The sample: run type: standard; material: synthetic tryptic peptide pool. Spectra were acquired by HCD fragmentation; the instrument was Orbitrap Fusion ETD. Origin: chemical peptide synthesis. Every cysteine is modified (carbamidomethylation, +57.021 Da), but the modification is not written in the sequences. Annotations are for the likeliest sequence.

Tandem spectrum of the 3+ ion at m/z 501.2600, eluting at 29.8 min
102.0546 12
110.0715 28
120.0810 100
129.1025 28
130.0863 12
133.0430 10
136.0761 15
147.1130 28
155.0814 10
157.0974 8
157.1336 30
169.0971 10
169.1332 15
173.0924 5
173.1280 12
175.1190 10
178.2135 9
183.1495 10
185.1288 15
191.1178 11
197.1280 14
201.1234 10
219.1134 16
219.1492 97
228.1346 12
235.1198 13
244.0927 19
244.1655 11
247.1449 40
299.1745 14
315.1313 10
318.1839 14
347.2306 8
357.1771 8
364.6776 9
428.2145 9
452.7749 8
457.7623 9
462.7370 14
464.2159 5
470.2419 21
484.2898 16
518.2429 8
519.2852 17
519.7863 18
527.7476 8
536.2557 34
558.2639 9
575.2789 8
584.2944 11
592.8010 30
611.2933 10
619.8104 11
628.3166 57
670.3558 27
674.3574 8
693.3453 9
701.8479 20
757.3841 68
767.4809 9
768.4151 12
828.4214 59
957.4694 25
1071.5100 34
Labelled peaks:
- y1, 147.11
- y3, 347.23
- y4, 484.29
- y6, 670.36
- y7, 757.38
- y8, 828.42
- y9, 957.47
- y10, 1071.51
- y10^2, 536.26
- y11^2, 592.80
- y12^2, 628.32
- y13^2, 701.85
- b2, 247.14
- b3, 318.18
- b6, 674.36
- y1-18, 129.10
- y1-17, 130.09
- y10-17^2, 527.75
- y11-17^2, 584.29
- y12-17^2, 619.81
- y13-17^2, 693.35
- a2, 219.15
- AL-28 internal, 157.13
- SL-28 internal, 173.13
- AL internal, 185.13
- FA-28 internal, 191.12
- SL internal, 201.12
- FA internal, 219.11
- LN internal, 228.13
- NE internal, 244.09
- ALN internal, 299.17
- NEA internal, 315.13
- LNE internal, 357.18
- ALNE internal, 428.21
- imm E, 102.05
- imm H, 110.07
- imm F, 120.08
Possible peptides:
1. VFALNEASGEHSLK: 0.99
Chemical formula: C66H104N18O22
Calculated mass: 1500.7573 Da
Precursor error: +0.6 ppm
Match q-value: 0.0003
Measured neutral mass: 1500.758 Da
Specificity: one end was not made by the enzyme
Stretches of unproven order: G9-E10, S12-L13